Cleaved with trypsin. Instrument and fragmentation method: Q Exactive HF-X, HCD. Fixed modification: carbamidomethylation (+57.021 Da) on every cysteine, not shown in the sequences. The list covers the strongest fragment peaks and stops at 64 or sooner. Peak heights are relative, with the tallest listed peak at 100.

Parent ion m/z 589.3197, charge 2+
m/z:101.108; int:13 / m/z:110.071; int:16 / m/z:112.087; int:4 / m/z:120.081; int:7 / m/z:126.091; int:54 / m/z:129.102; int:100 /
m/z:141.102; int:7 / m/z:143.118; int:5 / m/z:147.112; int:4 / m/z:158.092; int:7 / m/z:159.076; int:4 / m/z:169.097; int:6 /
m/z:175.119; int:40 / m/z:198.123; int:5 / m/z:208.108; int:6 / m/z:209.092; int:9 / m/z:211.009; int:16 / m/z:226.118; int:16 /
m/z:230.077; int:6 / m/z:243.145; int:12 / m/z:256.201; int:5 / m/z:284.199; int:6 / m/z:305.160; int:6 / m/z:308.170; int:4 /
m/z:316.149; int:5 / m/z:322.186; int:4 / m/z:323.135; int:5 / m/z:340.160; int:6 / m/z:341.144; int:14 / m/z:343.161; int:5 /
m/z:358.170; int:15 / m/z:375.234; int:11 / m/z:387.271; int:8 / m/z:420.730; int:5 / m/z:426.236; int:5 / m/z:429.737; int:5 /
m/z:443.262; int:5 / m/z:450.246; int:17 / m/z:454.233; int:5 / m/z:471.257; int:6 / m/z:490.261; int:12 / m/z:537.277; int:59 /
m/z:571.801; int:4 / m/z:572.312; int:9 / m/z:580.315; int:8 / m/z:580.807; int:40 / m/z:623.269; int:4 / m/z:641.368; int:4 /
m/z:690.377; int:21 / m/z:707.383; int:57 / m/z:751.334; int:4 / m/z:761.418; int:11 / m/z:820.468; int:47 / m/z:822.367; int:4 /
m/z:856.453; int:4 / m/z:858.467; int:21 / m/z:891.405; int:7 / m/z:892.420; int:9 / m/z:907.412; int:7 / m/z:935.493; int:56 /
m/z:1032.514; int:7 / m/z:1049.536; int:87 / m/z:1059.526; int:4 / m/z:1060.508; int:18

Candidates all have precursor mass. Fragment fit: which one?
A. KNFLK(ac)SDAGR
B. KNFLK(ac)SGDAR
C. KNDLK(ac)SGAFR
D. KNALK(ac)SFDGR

C (KNDLK(ac)SGAFR). Ion matches (b and y): 4 for A, 4 for B, 12 for C and 4 for D.

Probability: 99%
Annotation: a1 = 101.108 | immonium R-NH3 = 112.087 | immonium F = 120.081 | immonium K(ac)-NH3 = 126.091 | immonium K(ac) = 143.118 | y1-NH3 = 158.092 | y1 = 175.119 | b2-NH3 = 226.118 | internal ND = 230.077 | b2 = 243.145 | internal LK(ac)-CO = 256.201 | internal LK(ac) = 284.199 | y2-NH3 = 305.160 | y2 = 322.186 | b3-H2O = 340.160 | b3-NH3 = 341.144 | internal NDL = 343.161 | b3 = 358.170 | a4 = 443.262 | y4 = 450.246 | b4-NH3 = 454.233 | b4 = 471.257 | y5 = 537.277 | precursor-H2O^2 = 580.315 | precursor-NH3^2 = 580.807 | y6 = 707.383 | y7 = 820.468 | b8 = 856.453 | y8 = 935.493 | y9-NH3 = 1032.514 | y9 = 1049.536